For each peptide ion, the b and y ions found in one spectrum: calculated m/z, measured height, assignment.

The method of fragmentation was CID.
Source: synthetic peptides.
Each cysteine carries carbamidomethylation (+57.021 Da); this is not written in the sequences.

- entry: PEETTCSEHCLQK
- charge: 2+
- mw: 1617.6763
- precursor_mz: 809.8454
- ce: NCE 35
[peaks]
736.793(999) [b(12)++] 1061.450(768) [y(8)+] 548.286(692) [y(4)+]
1071.405(692) [b(9)+] 901.420(666) [y(7)+] 685.345(640) [y(5)+]
696.798(640) [y(11)++] 1263.546(563) [y(10)+] 1162.498(512) [y(9)+]
1344.520(410) [b(11)+] 356.145(384) [b(3)+] 761.319(333) [y(12)++]
457.193(282) [b(4)+] 672.763(256) [b(11)++] 1392.588(205) [y(11)+]
275.171(179) [y(2)+] 531.229(179) [y(8)++] 934.346(179) [b(8)+]
1472.578(179) [b(12)+] 632.276(154) [y(10)++] 1231.435(154) [b(10)+]
388.255(128) [y(3)+] 718.271(128) [b(6)+] 558.241(102) [b(5)+]
581.753(102) [y(9)++] 616.221(77) [b(10)++] 536.206(51) [b(9)++]
227.103(26) [b(2)+]
//

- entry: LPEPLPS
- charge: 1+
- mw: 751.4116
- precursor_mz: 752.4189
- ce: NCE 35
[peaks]
550.324(999) [b(5)+] 413.239(420) [y(4)+] 437.239(190) [b(4)+]
340.187(140) [b(3)+] 639.335(140) [y(6)+] 316.187(80) [y(3)+]
542.282(80) [y(5)+] 647.376(60) [b(6)+]
//

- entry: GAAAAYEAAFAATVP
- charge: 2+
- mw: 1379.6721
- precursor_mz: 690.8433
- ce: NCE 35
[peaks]
1265.616(999) [b(14)+] 634.283(809) [b(7)+] 676.366(381) [y(7)+]
776.357(238) [b(9)+] 1166.548(190) [b(13)+] 505.241(143) [b(6)+]
605.329(143) [y(6)+] 876.446(143) [y(9)+] 994.463(143) [b(11)+]
923.426(95) [b(10)+] 1065.500(95) [b(12)+] 342.177(48) [b(5)+]
705.320(48) [b(8)+]
//

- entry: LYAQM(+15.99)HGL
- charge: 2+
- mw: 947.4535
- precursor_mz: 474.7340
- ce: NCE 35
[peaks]
672.313(999) [y(6)+] 277.155(320) [b(2)+] 418.192(240) [y(7)++]
601.276(110) [y(5)+] 348.192(70) [b(3)+] 409.187(70) [b(7)++]
835.377(70) [y(7)+] 336.660(60) [y(6)++] 326.182(30) [y(3)+]
380.676(20) [b(6)++] 760.345(20) [b(6)+]
//

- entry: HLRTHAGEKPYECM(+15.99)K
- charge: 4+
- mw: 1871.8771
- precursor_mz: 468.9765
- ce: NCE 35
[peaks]
583.221(999) [y(4)+] 422.172(888) [y(6)++] 579.252(888) [y(9)++]
515.781(777) [b(9)++] 451.733(666) [b(8)++] 541.585(444) [y(13)+++]
430.895(333) [b(11)+++] 527.253(333) [b(13)+++] 251.150(222) [b(2)+]
323.183(222) [b(5)++] 358.701(222) [b(6)++] 376.540(222) [b(10)+++]
576.264(222) [b(14)+++] 614.770(222) [y(10)++] 843.338(222) [y(6)+]
344.190(111) [b(9)+++] 455.869(111) [y(11)+++] 746.285(111) [y(5)+]
//

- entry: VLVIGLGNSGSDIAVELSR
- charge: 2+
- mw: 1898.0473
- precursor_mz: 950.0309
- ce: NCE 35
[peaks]
1304.644(999) [y(13)+] 794.420(919) [y(16)++] 504.278(679) [y(4)+]
1474.750(609) [y(15)+] 1046.548(549) [y(10)+] 674.383(529) [y(6)+]
1395.784(450) [b(15)+] 1133.580(420) [y(11)+] 1247.623(380) [y(12)+]
603.346(320) [y(5)+] 1225.679(300) [b(13)+] 843.955(290) [y(17)++]
595.418(260) [b(6)+] 853.514(250) [b(9)+] 902.494(240) [y(8)+]
737.878(220) [y(15)++] 482.334(200) [b(5)+] 787.467(200) [y(7)+]
989.526(180) [y(9)+] 1296.716(180) [b(14)+] 1417.728(180) [y(14)+]
1524.827(160) [b(16)+] 375.235(150) [y(3)+] 766.482(120) [b(8)+]
652.439(110) [b(7)+] 1112.595(110) [b(12)+] 1637.911(100) [b(17)+]
910.536(90) [b(10)+] 312.228(80) [b(3)+] 997.568(80) [b(11)+]
624.315(70) [y(12)++] 900.497(70) [y(18)++] 1587.834(70) [y(16)+]
425.312(60) [b(4)+] 567.293(60) [y(11)++] 709.368(60) [y(14)++]
1724.943(40) [b(18)+] 1686.902(10) [y(17)+]
//

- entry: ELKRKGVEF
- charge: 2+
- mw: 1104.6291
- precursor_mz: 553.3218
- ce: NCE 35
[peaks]
470.782(999) [b(8)++] 488.801(446) [y(8)++] 735.415(162) [y(6)+]
406.261(149) [b(7)++] 432.259(149) [y(7)++] 579.314(95) [y(5)+]
655.425(81) [b(5)+] 811.515(81) [b(7)+] 527.330(54) [b(4)+]
863.510(54) [y(7)+] 295.129(40) [y(2)+] 368.211(40) [y(6)++]
451.219(40) [y(4)+] 712.446(40) [b(6)+] 166.086(27) [y(1)+]
394.197(13) [y(3)+] 940.557(13) [b(8)+]
//

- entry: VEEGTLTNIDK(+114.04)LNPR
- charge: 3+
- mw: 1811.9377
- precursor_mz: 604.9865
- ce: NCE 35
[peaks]
792.921(999) [y(13)++] 728.399(150) [y(12)++] 857.442(130) [y(14)++]
229.118(100) [b(2)+] 592.823(70) [y(9)++] 649.365(70) [y(10)++]
272.172(60) [y(2)+] 386.215(50) [y(3)+] 499.299(40) [y(4)+]
542.299(40) [y(8)++] 699.889(40) [y(11)++] 856.464(40) [y(6)+]
358.161(20) [b(3)+] 371.222(20) [y(5)++] 428.735(20) [y(6)++]
485.277(20) [y(7)++] 741.437(20) [y(5)+] 516.230(10) [b(5)+]
629.314(10) [b(6)+] 771.394(10) [b(13)++] 844.405(10) [b(8)+]
//

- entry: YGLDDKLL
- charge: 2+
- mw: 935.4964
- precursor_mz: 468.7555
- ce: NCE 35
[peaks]
805.409(999) [b(7)+] 603.335(979) [y(5)+] 716.419(769) [y(6)+]
221.092(569) [b(2)+] 773.440(549) [y(7)+] 488.308(340) [y(4)+]
449.203(310) [b(4)+] 692.325(260) [b(6)+] 358.713(230) [y(6)++]
334.176(220) [b(3)+] 564.230(170) [b(5)+] 373.281(160) [y(3)+]
403.208(140) [b(7)++] 245.186(110) [y(2)+] 387.224(50) [y(7)++]
244.658(40) [y(4)++] 302.171(10) [y(5)++] 346.666(10) [b(6)++]
//